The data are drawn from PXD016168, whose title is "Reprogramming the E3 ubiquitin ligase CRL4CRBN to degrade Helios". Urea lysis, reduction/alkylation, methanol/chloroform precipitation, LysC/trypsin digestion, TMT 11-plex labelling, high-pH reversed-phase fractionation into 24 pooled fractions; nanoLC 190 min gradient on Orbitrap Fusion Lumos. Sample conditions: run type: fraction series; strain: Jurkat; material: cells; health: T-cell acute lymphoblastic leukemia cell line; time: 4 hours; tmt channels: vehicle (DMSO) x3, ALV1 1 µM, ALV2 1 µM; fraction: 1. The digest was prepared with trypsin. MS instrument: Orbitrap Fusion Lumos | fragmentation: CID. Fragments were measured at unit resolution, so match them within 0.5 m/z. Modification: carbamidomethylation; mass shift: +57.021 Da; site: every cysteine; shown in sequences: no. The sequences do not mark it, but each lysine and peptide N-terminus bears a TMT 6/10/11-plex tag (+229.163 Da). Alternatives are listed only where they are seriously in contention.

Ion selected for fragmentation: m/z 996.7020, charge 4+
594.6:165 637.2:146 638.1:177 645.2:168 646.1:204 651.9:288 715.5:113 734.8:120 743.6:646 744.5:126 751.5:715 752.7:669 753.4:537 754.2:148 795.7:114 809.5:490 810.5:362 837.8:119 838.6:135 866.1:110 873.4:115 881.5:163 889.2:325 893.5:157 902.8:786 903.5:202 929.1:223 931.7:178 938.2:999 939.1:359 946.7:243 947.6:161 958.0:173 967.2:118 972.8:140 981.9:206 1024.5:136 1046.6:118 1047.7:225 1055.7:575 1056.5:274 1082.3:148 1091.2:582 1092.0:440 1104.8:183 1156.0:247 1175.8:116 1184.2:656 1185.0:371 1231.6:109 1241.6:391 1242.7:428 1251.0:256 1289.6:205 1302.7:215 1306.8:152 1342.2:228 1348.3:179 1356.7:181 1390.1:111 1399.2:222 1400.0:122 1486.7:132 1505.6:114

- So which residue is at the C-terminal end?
  Lysine, written K.

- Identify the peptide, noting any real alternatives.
  IEHTYTGGVDSDLGEAMSDCDPDGPLM[Oxidation]CHTTK - 98%

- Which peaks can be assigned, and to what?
  b9^2 594.6; b10^2 651.9; y4 715.5; y11^2 751.5; b13^2 809.5; b5 873.4; b15^2 902.8; b16-18^2 929.1; b16^2 938.2; y16^2 1055.7; y17^2 1091.2; b19^2 1104.8; y19^2 1184.2; y9 1289.6; b10 1302.7; b23^2 1348.3; y23^2 1399.2; b12-18 1486.7; y26^2 1505.6

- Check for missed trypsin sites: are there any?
  Zero.

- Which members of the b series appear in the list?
  b5, b9, b10, b13, b15, b16, b19 and b23.

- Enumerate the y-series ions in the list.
  y4, y9, y11, y16, y17, y19, y23 and y26.

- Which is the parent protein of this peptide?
  116 kDa U5 small nuclear ribonucleoprotein component (EFTUD2, Q15029), residues 449 to 480.